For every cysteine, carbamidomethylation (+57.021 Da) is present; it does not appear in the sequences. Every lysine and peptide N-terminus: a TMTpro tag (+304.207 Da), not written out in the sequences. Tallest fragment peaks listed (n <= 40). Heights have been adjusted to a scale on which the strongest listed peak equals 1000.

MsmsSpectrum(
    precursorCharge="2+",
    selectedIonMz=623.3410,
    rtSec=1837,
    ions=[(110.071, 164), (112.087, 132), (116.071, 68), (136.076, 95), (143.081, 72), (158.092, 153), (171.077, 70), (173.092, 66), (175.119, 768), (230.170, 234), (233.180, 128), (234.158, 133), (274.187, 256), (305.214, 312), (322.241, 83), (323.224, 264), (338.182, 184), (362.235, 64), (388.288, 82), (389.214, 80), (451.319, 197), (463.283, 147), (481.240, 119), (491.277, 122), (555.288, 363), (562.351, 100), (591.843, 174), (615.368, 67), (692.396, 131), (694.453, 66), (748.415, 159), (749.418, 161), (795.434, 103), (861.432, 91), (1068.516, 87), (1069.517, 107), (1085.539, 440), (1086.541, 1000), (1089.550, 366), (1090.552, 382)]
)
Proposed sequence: SAVEGPPER, confident, 99%
Mods: only the fixed ones
Chemical formula: C47[13C]7H89N13[15N]2O18
Precursor error: -0.9 ppm
Intensity explained: 29%
Bond coverage: 5 of 8
Organism: Homo sapiens
Observed mass: 1244.667 Da
Order taken from the database: S1-A2, P6-E8
Fragment matches:
ion	m/z
y1	175.119
y5	555.288
b2	463.283
b3	562.351
b5	748.415
y1-NH3	158.092
y4-NH3	481.240
Imm-R-NH3	112.087
tag ion	305.214

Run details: Sample from Homo sapiens. Protein digestion was performed with trypsin. Setup: Orbitrap Exploris 480, HCD.